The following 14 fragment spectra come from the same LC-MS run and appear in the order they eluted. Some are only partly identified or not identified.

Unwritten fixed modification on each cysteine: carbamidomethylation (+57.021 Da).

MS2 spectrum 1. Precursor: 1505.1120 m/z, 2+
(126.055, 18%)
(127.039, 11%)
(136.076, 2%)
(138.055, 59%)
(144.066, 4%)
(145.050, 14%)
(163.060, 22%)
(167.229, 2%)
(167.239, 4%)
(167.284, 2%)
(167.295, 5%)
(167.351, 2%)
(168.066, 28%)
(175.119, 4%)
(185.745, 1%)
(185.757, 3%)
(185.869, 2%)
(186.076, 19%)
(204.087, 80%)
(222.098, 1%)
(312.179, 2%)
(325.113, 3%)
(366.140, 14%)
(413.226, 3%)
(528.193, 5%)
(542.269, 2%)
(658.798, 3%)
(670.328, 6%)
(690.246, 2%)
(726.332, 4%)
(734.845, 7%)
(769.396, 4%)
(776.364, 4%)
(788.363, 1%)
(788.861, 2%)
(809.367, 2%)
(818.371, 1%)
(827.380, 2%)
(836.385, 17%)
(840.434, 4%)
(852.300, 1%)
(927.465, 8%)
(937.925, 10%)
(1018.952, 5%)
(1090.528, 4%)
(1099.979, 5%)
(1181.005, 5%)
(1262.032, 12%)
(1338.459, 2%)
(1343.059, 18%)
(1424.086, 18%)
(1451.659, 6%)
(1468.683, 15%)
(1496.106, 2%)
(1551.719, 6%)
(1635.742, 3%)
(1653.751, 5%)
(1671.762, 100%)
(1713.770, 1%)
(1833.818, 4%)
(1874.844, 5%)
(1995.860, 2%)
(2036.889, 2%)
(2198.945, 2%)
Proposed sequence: YTN(HexNAc2Hex7)YSAVQETHR
Posterior probability: 90%
Mass error: +2.2 ppm; Residues the ladder does not order: Y1-N3
Interpreted peaks: 1671.762 Y1 | 204.087 HexNAc oxonium | 138.055 HexNAc fragment oxonium | 168.066 HexNAc-2H2O oxonium | 186.076 HexNAc-H2O oxonium | 836.385 Y1++ | 1468.683 Y0 | 366.140 HexHexNAc oxonium | 937.925 Y2++ | 927.465 y(8) | 734.845 Y0++ | 670.328 y(5) | 1099.979 Y4++ | 1018.952 Y3++ | 1181.005 Y5++ | 1874.844 Y2 | 528.193 Hex2HexNAc oxonium | 144.066 HexNAc fragment oxonium | 175.119 y(1) | 840.434 y(7) | 769.396 y(6) | 1090.528 y(9) | 413.226 y(3) | 2036.889 Y3 | 542.269 y(4) | 136.076 immonium Y | 312.179 y(2) | 2198.945 Y4

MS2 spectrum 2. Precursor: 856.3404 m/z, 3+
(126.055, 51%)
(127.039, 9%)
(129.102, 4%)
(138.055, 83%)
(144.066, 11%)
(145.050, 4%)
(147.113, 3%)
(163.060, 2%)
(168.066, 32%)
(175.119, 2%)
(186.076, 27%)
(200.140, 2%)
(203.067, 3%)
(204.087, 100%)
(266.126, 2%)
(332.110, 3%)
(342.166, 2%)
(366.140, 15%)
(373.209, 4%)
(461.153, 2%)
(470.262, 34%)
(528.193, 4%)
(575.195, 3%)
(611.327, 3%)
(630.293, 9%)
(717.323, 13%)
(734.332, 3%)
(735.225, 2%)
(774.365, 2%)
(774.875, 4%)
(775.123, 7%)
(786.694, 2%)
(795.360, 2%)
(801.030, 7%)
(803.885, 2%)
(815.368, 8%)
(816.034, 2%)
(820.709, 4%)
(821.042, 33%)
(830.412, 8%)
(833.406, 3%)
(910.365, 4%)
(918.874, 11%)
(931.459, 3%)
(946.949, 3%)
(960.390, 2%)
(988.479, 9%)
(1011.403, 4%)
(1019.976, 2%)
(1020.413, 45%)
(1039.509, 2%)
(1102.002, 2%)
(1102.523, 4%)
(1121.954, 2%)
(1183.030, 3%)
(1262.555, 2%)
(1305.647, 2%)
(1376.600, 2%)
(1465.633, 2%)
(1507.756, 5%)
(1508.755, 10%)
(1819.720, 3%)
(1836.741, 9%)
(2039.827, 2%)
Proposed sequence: SDEENCN(HexNAc2Hex2)GTLSCPPEK
Posterior probability: 90%
Mass error: +1.9 ppm; Residues the ladder does not order: S1-D2, P14-E15
Interpreted peaks: 204.087 HexNAc oxonium | 138.055 HexNAc fragment oxonium | 1020.413 Y1++ | 470.262 y(4) | 168.066 HexNAc-2H2O oxonium | 186.076 HexNAc-H2O oxonium | 366.140 HexHexNAc oxonium | 717.323 y(6) | 144.066 HexNAc fragment oxonium | 918.874 Y0++ | 988.479 y(9) | 1836.741 Y0 | 630.293 y(5) | 830.412 y(7) | 528.193 Hex2HexNAc oxonium | 373.209 y(3) | 129.102 y(1)-H2O | 1102.523 y(10) | 147.113 y(1) | 203.067 b(2) | 931.459 y(8) | 332.110 b(3) | 575.195 b(5) | 2039.827 Y1 | 1262.555 y(11) | 1121.954 Y2++ | 735.225 b(6) | 1376.600 y(12) | 461.153 b(4)

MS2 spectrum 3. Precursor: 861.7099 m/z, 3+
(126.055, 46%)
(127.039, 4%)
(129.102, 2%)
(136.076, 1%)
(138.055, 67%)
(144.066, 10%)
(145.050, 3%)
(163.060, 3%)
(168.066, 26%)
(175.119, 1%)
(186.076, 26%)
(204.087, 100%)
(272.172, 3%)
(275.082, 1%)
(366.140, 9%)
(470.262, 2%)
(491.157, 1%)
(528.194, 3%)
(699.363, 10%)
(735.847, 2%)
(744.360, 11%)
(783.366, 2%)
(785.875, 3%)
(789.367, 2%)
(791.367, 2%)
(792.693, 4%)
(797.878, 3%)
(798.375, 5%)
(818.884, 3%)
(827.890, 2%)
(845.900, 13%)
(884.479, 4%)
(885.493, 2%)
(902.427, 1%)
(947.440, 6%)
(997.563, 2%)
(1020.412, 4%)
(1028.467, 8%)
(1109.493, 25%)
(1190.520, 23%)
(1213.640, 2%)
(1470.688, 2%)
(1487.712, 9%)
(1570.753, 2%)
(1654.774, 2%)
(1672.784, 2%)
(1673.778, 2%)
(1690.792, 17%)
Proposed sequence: N(HexNAc3Hex3)CSEIGKPVACPR
Posterior probability: 90%
Mass error: +3.6 ppm; Residues the ladder does not order: N1-C2, S3-E4, G6-K7, P8-C11
Interpreted peaks: 204.087 HexNAc oxonium | 138.055 HexNAc fragment oxonium | 186.076 HexNAc-H2O oxonium | 168.066 HexNAc-2H2O oxonium | 1109.493 Y4++ | 1190.520 Y5++ | 1690.792 Y1 | 845.900 Y1++ | 744.360 Y0++ | 144.066 HexNAc fragment oxonium | 699.363 y(6) | 1487.712 Y0 | 366.140 HexHexNAc oxonium | 1028.467 Y3++ | 947.440 Y2++ | 884.479 y(8) | 272.172 y(2) | 528.194 Hex2HexNAc oxonium | 997.563 y(9) | 1213.640 y(11) | 275.082 b(2) | 175.119 y(1) | 491.157 b(4)

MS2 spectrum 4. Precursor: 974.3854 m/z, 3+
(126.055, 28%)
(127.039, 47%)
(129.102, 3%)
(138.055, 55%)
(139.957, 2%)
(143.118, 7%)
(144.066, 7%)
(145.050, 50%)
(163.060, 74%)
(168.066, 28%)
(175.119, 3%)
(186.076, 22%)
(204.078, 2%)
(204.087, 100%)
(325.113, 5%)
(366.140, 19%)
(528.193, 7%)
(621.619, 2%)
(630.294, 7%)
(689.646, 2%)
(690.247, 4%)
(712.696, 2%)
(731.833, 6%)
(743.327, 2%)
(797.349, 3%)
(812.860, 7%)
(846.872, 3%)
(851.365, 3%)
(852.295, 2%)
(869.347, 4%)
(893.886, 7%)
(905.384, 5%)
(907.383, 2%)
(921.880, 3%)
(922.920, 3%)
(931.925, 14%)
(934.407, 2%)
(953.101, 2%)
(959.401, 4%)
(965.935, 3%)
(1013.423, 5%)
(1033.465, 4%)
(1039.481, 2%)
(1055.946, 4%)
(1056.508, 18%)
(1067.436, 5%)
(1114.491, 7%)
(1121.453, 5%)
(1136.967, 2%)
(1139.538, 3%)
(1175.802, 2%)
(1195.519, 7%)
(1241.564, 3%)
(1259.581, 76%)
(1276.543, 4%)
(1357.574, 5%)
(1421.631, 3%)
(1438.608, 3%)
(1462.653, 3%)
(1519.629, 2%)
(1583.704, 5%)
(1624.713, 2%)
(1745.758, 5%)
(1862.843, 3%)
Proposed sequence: none found

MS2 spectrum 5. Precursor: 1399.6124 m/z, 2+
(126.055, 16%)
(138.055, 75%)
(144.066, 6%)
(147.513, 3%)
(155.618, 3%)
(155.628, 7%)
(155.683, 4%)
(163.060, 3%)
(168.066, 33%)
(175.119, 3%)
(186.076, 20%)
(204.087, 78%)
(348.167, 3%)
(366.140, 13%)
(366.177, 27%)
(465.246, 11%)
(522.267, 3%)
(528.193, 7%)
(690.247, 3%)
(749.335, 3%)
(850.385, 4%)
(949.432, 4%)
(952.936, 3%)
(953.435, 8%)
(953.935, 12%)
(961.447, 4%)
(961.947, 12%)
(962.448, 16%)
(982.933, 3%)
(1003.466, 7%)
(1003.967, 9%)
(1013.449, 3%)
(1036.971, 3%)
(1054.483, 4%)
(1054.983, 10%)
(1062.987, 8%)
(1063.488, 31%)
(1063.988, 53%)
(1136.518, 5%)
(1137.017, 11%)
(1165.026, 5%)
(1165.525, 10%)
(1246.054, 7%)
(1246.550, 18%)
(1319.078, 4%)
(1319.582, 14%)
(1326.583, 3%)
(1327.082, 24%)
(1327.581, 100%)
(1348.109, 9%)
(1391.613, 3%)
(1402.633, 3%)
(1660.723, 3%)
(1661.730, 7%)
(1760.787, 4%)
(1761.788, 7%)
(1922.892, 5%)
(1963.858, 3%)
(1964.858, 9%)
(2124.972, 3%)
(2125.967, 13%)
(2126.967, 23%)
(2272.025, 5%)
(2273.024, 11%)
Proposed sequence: DLHVGSSVNYTCQAQSR plus an N-glycan near 876 Da; its composition is open
Posterior probability: 90%
Interpreted peaks: 204.087 HexNAc oxonium | 138.055 HexNAc fragment oxonium | 168.066 HexNAc-2H2O oxonium | 366.177 b(3) | 186.076 HexNAc-H2O oxonium | 366.140 HexHexNAc oxonium | 465.246 b(4) | 1062.987 Y1++ | 528.193 Hex2HexNAc oxonium | 144.066 HexNAc fragment oxonium | 850.385 y(7) | 961.447 Y0++ | 522.267 b(5) | 348.167 b(3)-H2O | 2124.972 Y1 | 175.119 y(1) | 749.335 y(6) | 1326.583 Y4++ | 1013.449 y(8)

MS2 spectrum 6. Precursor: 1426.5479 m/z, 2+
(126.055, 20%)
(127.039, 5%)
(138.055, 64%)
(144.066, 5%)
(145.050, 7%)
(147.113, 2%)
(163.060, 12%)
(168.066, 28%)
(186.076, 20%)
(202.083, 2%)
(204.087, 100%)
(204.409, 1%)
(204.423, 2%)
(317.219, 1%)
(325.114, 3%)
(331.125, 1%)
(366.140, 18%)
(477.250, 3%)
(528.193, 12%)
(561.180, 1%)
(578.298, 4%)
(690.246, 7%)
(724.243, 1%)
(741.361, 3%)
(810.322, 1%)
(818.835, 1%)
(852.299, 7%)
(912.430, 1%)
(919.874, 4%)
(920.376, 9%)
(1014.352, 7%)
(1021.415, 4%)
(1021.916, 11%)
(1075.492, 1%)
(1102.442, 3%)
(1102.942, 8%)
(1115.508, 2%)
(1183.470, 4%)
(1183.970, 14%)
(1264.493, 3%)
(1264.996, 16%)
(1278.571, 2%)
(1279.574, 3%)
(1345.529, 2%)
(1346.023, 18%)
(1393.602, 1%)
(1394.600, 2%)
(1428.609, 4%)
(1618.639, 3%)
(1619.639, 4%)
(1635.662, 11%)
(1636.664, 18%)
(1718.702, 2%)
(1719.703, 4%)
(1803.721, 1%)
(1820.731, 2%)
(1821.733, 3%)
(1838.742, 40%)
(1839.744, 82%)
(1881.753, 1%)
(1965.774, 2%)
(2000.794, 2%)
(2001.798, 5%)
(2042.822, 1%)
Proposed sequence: SNEDDYGN(HexNAc2Hex5)YTCGLK
Posterior probability: 90%
Mass error: +2.3 ppm; Residues the ladder does not order: S1-N2, G7-N8, G12-L13
Interpreted peaks: 204.087 HexNAc oxonium | 1839.744 Y1 13C | 138.055 HexNAc fragment oxonium | 1838.742 Y1 | 168.066 HexNAc-2H2O oxonium | 186.076 HexNAc-H2O oxonium | 366.140 HexHexNAc oxonium | 1636.664 Y0 13C | 528.193 Hex2HexNAc oxonium | 1635.662 Y0 | 920.376 Y1++ 13C | 144.066 HexNAc fragment oxonium | 578.298 y(5) | 1021.415 Y2++ | 919.874 Y1++ | 1183.470 Y4++ | 741.361 y(6) | 477.250 y(4) | 1102.442 Y3++ | 1264.493 Y5++ | 147.113 y(1) | 202.083 b(2) | 317.219 y(3) | 912.430 y(8) | 1075.492 y(9) | 561.180 b(5) | 724.243 b(6) | 331.125 b(3)

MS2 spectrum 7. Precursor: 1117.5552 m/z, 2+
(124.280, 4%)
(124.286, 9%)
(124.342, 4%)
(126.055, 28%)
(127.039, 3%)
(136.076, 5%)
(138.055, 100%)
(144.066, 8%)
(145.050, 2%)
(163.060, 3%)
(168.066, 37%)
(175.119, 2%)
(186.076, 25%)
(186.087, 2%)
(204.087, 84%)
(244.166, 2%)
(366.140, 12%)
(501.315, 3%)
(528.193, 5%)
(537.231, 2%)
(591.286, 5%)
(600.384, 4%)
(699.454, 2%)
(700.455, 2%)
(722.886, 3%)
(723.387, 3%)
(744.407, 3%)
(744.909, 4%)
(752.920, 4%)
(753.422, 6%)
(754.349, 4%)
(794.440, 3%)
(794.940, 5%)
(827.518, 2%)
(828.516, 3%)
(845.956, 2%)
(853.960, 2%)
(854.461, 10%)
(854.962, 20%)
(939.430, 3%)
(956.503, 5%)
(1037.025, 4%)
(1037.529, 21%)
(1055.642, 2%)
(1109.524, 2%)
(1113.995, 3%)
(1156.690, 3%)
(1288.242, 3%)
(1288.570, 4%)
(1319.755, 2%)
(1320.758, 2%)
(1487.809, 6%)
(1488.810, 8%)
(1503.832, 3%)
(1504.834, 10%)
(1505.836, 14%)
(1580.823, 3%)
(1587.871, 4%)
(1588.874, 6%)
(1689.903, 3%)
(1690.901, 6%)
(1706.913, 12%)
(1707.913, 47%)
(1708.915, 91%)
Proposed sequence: AN(HexNAc2Hex2)YTNLQVVTRPK
Posterior probability: 90%
Mass error: +4.9 ppm; Residues the ladder does not order: A1-N2, Y3-L6, T10-R11, P12-K13
Interpreted peaks: 138.055 HexNAc fragment oxonium | 204.087 HexNAc oxonium | 168.066 HexNAc-2H2O oxonium | 186.076 HexNAc-H2O oxonium | 1706.913 Y1 | 366.140 HexHexNAc oxonium | 144.066 HexNAc fragment oxonium | 136.076 immonium Y | 528.193 Hex2HexNAc oxonium | 600.384 y(5) | 1503.832 Y0 | 501.315 y(4) | 827.518 y(7) | 699.454 y(6) | 244.166 y(2) | 186.087 b(2) | 853.960 Y1++

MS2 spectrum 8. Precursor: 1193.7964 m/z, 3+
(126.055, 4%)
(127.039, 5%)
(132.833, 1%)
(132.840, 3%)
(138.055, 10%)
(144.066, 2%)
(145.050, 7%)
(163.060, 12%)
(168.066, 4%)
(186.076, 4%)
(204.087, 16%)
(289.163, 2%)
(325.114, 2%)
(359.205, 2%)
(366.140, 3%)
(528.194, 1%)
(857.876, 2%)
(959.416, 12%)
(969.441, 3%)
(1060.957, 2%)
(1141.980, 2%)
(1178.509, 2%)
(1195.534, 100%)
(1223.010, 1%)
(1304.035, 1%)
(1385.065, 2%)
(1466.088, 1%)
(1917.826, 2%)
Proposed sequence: no confident match

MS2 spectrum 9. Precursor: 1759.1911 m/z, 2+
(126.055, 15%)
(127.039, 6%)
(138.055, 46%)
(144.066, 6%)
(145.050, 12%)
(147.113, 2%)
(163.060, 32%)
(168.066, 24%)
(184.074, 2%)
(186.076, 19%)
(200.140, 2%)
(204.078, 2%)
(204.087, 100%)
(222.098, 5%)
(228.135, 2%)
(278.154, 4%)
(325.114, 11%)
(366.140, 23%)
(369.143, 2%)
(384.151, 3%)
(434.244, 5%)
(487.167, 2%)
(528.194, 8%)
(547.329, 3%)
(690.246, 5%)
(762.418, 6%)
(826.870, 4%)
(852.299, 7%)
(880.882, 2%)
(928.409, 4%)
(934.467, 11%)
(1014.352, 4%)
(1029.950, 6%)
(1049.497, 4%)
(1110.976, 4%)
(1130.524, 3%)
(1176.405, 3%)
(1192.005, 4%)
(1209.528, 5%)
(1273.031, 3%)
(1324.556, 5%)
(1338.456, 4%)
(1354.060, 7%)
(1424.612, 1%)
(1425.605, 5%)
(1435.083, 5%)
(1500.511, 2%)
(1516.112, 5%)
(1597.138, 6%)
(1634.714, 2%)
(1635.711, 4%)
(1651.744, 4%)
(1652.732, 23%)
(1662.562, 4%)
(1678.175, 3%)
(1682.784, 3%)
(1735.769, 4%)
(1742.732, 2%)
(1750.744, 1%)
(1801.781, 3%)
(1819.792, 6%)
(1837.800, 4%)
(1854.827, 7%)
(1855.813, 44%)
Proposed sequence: N(HexNAc2Hex9)LTDCNGDSQIGVMK at M+1
Posterior probability: 90%
Residues the ladder does not order: N1-L2, T3-N6, G7-D8, S9-Q10, G12-V13
Interpreted peaks: 204.087 HexNAc oxonium | 138.055 HexNAc fragment oxonium | 168.066 HexNAc-2H2O oxonium | 366.140 HexHexNAc oxonium | 186.076 HexNAc-H2O oxonium | 934.467 y(9) | 528.194 Hex2HexNAc oxonium | 1854.827 Y1 | 762.418 y(7) | 144.066 HexNAc fragment oxonium | 1425.605 y(13) 13C | 434.244 y(4) | 278.154 y(2) | 1651.744 Y0 | 547.329 y(5) | 228.135 b(2) | 147.113 y(1) | 200.140 a(2) | 1424.612 y(13)

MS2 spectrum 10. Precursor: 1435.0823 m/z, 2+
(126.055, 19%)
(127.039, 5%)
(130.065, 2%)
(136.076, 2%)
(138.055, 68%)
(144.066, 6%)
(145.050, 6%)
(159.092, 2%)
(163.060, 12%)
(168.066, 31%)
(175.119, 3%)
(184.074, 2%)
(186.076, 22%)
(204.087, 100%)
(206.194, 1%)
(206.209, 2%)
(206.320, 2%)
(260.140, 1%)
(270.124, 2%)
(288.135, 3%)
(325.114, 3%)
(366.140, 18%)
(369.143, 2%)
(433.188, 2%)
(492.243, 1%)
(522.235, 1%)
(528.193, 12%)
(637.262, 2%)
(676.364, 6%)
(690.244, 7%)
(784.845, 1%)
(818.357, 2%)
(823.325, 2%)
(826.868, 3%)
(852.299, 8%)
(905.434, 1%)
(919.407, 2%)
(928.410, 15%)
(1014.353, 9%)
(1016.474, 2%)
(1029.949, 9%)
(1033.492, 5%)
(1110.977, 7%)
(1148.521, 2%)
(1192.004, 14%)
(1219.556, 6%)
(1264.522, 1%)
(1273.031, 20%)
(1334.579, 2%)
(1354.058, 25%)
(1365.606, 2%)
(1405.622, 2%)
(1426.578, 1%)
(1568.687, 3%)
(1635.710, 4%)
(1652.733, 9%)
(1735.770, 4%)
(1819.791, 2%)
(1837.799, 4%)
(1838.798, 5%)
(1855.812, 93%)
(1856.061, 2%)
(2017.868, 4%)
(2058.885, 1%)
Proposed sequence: WTYADADQNDALN(HexNAc2Hex5)R
Posterior probability: 90%
Mass error: +1.6 ppm; Residues the ladder does not order: W1-T2, Y3-A4, A6-D7, Q8-N13
Interpreted peaks: 204.087 HexNAc oxonium | 1855.812 Y1 | 138.055 HexNAc fragment oxonium | 168.066 HexNAc-2H2O oxonium | 186.076 HexNAc-H2O oxonium | 1273.031 Y5++ | 366.140 HexHexNAc oxonium | 928.410 y(8)-NH3 | 1192.004 Y4++ | 528.193 Hex2HexNAc oxonium | 1652.733 Y0 | 1029.949 Y2++ | 1110.977 Y3++ | 144.066 HexNAc fragment oxonium | 826.868 Y0++ | 175.119 y(1) | 288.135 b(2) | 433.188 b(3)-H2O | 159.092 immonium W | 270.124 b(2)-H2O | 1016.474 y(9) | 1365.606 y(12) | 136.076 immonium Y | 823.325 b(7) | 637.262 b(5) | 2058.885 Y2 | 522.235 b(4) | 260.140 a(2)

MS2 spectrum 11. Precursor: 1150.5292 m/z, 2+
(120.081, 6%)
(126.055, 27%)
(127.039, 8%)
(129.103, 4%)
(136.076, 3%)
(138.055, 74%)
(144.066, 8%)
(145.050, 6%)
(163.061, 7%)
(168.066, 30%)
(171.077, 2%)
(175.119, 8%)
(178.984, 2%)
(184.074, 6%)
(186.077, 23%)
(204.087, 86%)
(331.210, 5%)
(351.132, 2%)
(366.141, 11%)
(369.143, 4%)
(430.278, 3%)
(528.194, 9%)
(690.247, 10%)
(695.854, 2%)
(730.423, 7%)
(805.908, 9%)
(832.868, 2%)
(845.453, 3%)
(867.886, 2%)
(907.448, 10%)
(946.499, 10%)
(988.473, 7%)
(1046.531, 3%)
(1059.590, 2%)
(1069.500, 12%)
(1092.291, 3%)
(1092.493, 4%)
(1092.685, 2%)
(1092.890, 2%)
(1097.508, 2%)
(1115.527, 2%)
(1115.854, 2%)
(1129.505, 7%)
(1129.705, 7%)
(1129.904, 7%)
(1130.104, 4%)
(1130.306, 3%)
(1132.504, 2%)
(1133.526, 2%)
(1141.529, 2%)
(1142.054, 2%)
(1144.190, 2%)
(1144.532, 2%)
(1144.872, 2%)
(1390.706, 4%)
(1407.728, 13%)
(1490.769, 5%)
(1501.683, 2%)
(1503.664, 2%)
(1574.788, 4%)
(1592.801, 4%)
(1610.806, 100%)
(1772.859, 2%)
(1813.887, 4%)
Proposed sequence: FSN(HexNAc2Hex3)ITDNSVVGVR
Posterior probability: 90%
Mass error: +4.9 ppm; Residues the ladder does not order: F1-N3, N7-V9, G11-V12
Interpreted peaks: 1610.806 Y1 | 204.087 HexNAc oxonium | 138.055 HexNAc fragment oxonium | 168.066 HexNAc-2H2O oxonium | 186.077 HexNAc-H2O oxonium | 1407.728 Y0 | 1069.500 Y4++ | 366.141 HexHexNAc oxonium | 946.499 y(9) | 907.448 Y2++ | 805.908 Y1++ | 528.194 Hex2HexNAc oxonium | 175.119 y(1) | 144.066 HexNAc fragment oxonium | 988.473 Y3++ | 730.423 y(7) | 120.081 immonium F | 331.210 y(3) | 1813.887 Y2 | 845.453 y(8) | 430.278 y(4) | 1059.590 y(10)

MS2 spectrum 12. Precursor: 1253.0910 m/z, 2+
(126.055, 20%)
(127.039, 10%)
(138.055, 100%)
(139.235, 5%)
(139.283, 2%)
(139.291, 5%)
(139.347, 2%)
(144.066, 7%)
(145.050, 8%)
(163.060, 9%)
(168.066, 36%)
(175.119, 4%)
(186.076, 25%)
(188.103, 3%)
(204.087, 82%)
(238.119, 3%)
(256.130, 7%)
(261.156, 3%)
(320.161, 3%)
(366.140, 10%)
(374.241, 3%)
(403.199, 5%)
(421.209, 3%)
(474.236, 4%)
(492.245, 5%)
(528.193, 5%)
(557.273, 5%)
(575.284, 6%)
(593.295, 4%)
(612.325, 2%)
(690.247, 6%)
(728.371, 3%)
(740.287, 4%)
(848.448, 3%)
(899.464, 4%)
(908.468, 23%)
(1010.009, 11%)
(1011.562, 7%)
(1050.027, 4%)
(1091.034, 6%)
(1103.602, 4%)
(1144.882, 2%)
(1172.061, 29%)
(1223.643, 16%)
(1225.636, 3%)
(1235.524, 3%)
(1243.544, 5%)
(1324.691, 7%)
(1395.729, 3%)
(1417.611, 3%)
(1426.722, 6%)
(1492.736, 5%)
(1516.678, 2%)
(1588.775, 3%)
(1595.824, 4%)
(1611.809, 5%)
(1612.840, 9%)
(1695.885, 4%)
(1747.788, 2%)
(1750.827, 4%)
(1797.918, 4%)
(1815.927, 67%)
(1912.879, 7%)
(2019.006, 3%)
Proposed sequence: ATTFATPDAIVHVN(HexNAc2Hex3)R
Posterior probability: 90%
Mass error: +5.3 ppm; Residues the ladder does not order: A1-F4, P7-V13
Interpreted peaks: 138.055 HexNAc fragment oxonium | 204.087 HexNAc oxonium | 1815.927 Y1 | 168.066 HexNAc-2H2O oxonium | 1172.061 Y4++ | 186.076 HexNAc-H2O oxonium | 908.468 Y1++ | 1010.009 Y2++ | 366.140 HexHexNAc oxonium | 1612.840 Y0 | 144.066 HexNAc fragment oxonium | 1324.691 b(13) | 256.130 b(3)-H2O | 1091.034 Y3++ | 575.284 b(6)-H2O | 528.193 Hex2HexNAc oxonium | 403.199 b(4)-H2O | 492.245 b(5) | 593.295 b(6) | 175.119 y(1) | 474.236 b(5)-H2O | 1103.602 y(10)-H2O | 2019.006 Y2 | 421.209 b(4) | 320.161 int TFA

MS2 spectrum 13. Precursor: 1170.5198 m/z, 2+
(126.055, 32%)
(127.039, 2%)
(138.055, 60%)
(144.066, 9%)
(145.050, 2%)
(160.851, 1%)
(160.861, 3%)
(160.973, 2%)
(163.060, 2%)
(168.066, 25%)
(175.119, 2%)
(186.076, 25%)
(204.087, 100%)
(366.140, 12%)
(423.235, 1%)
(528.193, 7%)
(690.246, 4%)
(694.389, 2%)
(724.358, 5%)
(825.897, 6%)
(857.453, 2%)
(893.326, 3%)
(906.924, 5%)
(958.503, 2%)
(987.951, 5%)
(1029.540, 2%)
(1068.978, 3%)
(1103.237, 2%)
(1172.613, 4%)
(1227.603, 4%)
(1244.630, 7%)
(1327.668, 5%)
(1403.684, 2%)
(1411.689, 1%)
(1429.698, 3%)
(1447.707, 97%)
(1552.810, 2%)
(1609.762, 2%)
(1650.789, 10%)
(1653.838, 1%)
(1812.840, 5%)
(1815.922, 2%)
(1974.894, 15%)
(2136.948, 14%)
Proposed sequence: TN(HexNAc3Hex3)ATYSALTFR
Posterior probability: 90%
Mass error: +3.7 ppm; Residues the ladder does not order: T1-N2, S6-L8, T9-F10
Interpreted peaks: 204.087 HexNAc oxonium | 1447.707 Y1 | 138.055 HexNAc fragment oxonium | 186.076 HexNAc-H2O oxonium | 168.066 HexNAc-2H2O oxonium | 1974.894 Y4 | 2136.948 Y5 | 366.140 HexHexNAc oxonium | 1650.789 Y2 | 144.066 HexNAc fragment oxonium | 528.193 Hex2HexNAc oxonium | 1244.630 Y0 | 825.897 Y2++ | 987.951 Y4++ | 906.924 Y3++ | 1812.840 Y3 | 724.358 Y1++ | 1068.978 Y5++ | 857.453 y(7) | 694.389 y(6) | 1029.540 y(9) | 175.119 y(1) | 958.503 y(8) | 423.235 y(3)

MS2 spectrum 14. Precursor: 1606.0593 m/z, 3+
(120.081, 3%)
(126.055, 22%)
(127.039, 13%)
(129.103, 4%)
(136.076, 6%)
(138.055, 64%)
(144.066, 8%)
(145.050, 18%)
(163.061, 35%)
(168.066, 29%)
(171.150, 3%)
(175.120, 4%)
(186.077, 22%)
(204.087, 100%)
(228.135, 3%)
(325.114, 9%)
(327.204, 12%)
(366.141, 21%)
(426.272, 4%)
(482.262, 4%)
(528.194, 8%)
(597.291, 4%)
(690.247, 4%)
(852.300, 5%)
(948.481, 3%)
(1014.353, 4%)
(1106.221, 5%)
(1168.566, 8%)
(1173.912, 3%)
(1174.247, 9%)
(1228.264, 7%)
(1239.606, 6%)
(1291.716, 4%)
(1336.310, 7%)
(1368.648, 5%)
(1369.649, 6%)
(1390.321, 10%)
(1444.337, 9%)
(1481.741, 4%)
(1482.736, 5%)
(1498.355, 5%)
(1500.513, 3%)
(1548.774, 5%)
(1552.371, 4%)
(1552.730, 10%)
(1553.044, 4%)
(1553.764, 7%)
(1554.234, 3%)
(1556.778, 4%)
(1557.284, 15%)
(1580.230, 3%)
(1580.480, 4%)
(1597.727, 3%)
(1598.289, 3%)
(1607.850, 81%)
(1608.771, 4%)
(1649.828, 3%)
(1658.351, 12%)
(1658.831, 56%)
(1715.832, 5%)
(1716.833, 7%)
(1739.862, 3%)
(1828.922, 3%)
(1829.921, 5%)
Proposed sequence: unassigned

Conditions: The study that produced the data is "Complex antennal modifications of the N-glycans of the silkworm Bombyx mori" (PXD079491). Source organism: Bombyx mori. The study characterises the N-glycome and N-glycoproteome of the silkworm Bombyx mori larvae and pupae, including virus-susceptible and virus-resistant strains, and finds glucuronylated and phosphorylcholine-modified glycans. The deposited run is a HILIC-enriched tryptic glycopeptide sample used to identify which proteins carry these glycans. Recorded for this sample: extract: HILIC glycopeptide enrichment, trypsin in-solution digest. Cleavage enzyme: trypsin. Peptides were fragmented with HCD and the spectra were recorded on Q Exactive HF.